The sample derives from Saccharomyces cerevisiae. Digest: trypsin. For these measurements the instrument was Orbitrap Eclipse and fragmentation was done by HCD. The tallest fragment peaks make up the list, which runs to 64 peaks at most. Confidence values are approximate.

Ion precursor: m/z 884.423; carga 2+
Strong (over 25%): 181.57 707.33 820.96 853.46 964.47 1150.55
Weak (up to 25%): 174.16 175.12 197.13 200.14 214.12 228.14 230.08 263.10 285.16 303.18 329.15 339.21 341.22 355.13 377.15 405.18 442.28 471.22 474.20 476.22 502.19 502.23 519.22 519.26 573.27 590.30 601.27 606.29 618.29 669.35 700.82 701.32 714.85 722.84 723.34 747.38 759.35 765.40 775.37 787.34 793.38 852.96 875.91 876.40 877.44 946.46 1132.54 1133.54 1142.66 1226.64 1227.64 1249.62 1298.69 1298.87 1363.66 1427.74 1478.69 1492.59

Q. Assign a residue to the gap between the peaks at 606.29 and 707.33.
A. Difference 101.04, in line with threonine (T) (residue mass 101.05).

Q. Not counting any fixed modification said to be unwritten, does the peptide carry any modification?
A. Yes, modified as follows: acetylation on K9.

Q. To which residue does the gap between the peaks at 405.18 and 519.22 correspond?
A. The match is asparagine (N): gap 114.04, residue mass 114.04.

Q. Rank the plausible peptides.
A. AAFDNVWSK(ac)TSSEQR 0.99

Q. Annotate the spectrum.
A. [(175.12, "y1"), (303.18, "y2"), (519.26, "y4"), (606.29, "y5"), (707.33, "y6"), (877.44, "y7"), (964.47, "y8"), (1150.55, "y9"), (1249.62, "y10"), (1363.66, "y11"), (1478.69, "y12"), (405.18, "b4"), (519.22, "b5"), (618.29, "b6"), (502.23, "y4-NH3"), (946.46, "y8-H2O"), (1132.54, "y9-H2O"), (502.19, "b5-NH3"), (601.27, "b6-NH3"), (787.34, "b7-NH3"), (573.27, "b10-NH3^2"), (590.30, "a6"), (875.91, "p-NH3^2"), (214.12, "internal NV"), (230.08, "internal DN"), (263.10, "internal FD"), (329.15, "internal DNV"), (377.15, "internal FDN"), (476.22, "internal FDNV"), (1133.54, "y9-H2O M+1")]

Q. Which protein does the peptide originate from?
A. Aldehyde dehydrogenase [NAD(P)+] 1 (ALD2, P47771), residues 69 to 83 (other genes whose proteins hold it: 1).

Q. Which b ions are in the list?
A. b4, b5 and b6.